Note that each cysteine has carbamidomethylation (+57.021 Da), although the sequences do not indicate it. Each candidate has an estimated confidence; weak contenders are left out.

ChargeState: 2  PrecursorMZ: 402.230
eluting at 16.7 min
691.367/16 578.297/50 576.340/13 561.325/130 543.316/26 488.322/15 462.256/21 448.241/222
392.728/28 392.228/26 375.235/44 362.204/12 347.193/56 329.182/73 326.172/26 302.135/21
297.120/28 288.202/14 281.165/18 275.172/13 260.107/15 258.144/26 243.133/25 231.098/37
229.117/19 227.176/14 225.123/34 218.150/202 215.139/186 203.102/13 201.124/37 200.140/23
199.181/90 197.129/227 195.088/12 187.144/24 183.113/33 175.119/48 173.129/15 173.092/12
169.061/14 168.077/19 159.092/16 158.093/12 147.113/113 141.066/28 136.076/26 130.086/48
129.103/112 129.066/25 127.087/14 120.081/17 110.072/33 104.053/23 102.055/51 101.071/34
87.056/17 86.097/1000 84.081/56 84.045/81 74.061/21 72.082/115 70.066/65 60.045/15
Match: ELLTEAK
ID confidence: 0.98
Modifications: none | Molecular formula: C35H62N8O13 | Theoretical neutral mass: 802.4436 Da | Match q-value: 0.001 | Measured neutral mass: 802.445 Da | Order taken from the database: E1-L2
Peak labels:
y1 147.113
y2 218.150
y3 347.193
y4 448.241
y5 561.325
y5(2+) 281.165
b2 243.133
y1-H2O 129.103
y1-NH3 130.086
y2-H2O 200.140
y2-NH3 201.124
y3-H2O 329.182
y5-H2O 543.316
b2-H2O 225.123
a1 102.055
a2 215.139
LL-CO internal 199.181
TE-CO internal 203.102
LL internal 227.176
TE internal 231.098
TEA internal 302.135
Imm-T 74.061
Imm-E-H2O 84.045
Imm-K-NH3 84.081
Imm-L/I 86.097

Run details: Protease used: trypsin. Note that fragmentation was by HCD.